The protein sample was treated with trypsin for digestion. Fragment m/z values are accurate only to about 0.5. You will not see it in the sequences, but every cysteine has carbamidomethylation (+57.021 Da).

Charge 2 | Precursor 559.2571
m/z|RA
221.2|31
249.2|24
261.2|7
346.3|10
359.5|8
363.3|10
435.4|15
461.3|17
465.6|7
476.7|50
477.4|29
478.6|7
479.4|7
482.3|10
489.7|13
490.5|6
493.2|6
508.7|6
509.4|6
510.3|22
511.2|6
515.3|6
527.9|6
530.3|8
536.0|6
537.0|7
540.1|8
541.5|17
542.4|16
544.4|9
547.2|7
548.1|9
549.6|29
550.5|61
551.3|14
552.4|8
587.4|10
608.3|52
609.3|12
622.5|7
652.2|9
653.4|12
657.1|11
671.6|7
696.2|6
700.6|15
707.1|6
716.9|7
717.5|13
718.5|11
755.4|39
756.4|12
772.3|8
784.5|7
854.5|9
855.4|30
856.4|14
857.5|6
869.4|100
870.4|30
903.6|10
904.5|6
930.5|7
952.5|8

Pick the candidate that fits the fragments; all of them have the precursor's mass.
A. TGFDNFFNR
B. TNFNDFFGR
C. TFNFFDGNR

Candidate C: TFNFFDGNR.

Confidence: secure
Explained peaks: 346.3 y3 | 461.3 y4 | 608.3 y5 | 755.4 y6 | 869.4 y7 | 435.4 y7(2+) | 249.2 b2 | 363.3 b3 | 510.3 b4 | 772.3 b6 | 493.2 b4-NH3 | 221.2 a2 | 482.3 a4 | 550.5 precursor-H2O(2+) | 511.2 b4 isotope | 609.3 y5 isotope | 756.4 y6 isotope | 870.4 y7 isotope